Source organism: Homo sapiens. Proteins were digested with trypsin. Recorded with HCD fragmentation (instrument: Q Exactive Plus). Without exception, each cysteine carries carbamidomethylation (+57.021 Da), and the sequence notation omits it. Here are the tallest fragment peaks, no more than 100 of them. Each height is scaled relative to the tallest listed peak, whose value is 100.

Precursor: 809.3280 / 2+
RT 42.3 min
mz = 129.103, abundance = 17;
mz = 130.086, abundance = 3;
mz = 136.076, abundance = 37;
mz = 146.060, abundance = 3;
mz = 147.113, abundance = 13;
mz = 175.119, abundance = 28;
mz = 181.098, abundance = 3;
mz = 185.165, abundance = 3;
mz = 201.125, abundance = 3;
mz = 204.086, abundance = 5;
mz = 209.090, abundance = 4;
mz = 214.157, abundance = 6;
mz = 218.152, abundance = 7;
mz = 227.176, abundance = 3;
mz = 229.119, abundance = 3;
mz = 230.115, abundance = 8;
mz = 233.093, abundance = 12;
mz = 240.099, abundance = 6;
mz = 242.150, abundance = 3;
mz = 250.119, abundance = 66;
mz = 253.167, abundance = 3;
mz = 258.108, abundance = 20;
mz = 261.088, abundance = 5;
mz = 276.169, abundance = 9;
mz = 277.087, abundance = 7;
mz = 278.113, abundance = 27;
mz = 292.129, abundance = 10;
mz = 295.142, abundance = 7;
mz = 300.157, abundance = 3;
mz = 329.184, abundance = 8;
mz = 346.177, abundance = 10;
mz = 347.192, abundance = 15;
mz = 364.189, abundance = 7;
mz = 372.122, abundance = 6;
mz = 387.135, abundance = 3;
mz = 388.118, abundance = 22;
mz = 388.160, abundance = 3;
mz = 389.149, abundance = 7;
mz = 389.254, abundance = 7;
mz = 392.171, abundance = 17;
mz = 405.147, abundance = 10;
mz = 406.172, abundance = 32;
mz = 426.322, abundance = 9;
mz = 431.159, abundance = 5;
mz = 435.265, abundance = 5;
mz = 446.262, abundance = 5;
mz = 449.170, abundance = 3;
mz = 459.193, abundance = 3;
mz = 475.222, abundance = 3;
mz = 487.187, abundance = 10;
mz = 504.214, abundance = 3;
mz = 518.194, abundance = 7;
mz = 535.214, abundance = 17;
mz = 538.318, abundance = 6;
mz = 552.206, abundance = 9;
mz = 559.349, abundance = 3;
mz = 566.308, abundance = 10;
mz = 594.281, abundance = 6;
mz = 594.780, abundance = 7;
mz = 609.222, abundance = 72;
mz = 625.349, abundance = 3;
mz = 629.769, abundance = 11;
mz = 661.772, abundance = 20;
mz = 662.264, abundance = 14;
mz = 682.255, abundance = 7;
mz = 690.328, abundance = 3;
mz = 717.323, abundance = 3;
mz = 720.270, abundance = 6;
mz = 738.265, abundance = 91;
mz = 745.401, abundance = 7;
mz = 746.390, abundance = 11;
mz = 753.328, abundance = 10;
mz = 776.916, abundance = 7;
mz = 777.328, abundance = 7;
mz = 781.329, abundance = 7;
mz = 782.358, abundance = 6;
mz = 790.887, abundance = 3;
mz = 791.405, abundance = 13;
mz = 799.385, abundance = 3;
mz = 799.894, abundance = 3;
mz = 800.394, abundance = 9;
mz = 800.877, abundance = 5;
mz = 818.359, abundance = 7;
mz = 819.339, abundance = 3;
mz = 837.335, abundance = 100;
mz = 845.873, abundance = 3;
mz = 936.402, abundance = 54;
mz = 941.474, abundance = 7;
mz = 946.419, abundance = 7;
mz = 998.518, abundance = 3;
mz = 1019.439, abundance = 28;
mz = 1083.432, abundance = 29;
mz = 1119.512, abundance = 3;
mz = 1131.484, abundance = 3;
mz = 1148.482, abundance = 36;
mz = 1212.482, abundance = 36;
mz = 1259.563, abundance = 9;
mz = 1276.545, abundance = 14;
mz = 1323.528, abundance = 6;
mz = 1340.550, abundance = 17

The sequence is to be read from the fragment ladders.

A precursor at m/z 809.3280 with charge 2+ means a neutral mass of 1616.641 Da.

y series, C-terminal residue first, counted from water plus a proton (19.018):
y1 175.119: +156.101 = R
y3 392.171: +217.052 = a gap that could be C(+57.02) + G
y4 552.206: +160.035 = C(+57.02)
y5 609.222: +57.016 = G
y6 738.265: +129.043 = E
y7 837.335: +99.070 = V
y8 936.402: +99.067 = V
y9 1083.432: +147.030 = M(+15.99)
y10 1212.482: +129.050 = E
y11 1340.550: +128.068 = Q
Final y -> MH+: 277.10 = a gap that could be N + Y

b series, read from the N-terminus, starting from a proton (1.007):
b2 278.113: +277.106 = a gap that could be N + Y
b3 406.172: +128.059 = Q
b4 535.214: +129.042 = E
b5 682.255: +147.041 = M(+15.99)

Combined: <gap 277.106>QEM[+15.9949]VVEGC<gap 217.052>R. These steps give only the mass of each gap.

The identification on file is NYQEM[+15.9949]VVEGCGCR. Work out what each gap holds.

NY weighs 277.106, for the gap of 277.106.
GC[+57.0215] weighs 217.052, for the gap of 217.052.
Whole peptide: calculated 1616.638 Da, measured 1616.641.

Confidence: very strong
What each peak is: 136.076 -> Imm-Y, 175.119 -> y1, 201.125 -> internal-VE-28, 229.119 -> internal-VE, 230.115 -> internal-QE-28, 240.099 -> internal-QE-18, 250.119 -> a2, 258.108 -> internal-QE, 261.088 -> b2-17, 277.087 -> internal-EM[+15.9949], 278.113 -> b2, 292.129 -> internal-YQ, 346.177 -> internal-M[+15.9949]VV, 387.135 -> internal-QEM[+15.9949]-18, 388.160 -> b3-18, 389.149 -> b3-17, 392.171 -> y3, 405.147 -> internal-QEM[+15.9949], 406.172 -> b3, 475.222 -> internal-EM[+15.9949]VV, 504.214 -> internal-QEM[+15.9949]V, 518.194 -> b4-17, 535.214 -> b4, 552.206 -> y4, 609.222 -> y5, 661.772 -> y11-18^2, 662.264 -> y11-17^2, 682.255 -> b5, 717.323 -> b6-64, 738.265 -> y6, 777.328 -> parent-64^2, 837.335 -> y7, 936.402 -> y8, 1019.439 -> y9-64, 1083.432 -> y9, 1148.482 -> y10-64, 1212.482 -> y10, 1276.545 -> y11-64, 1340.550 -> y11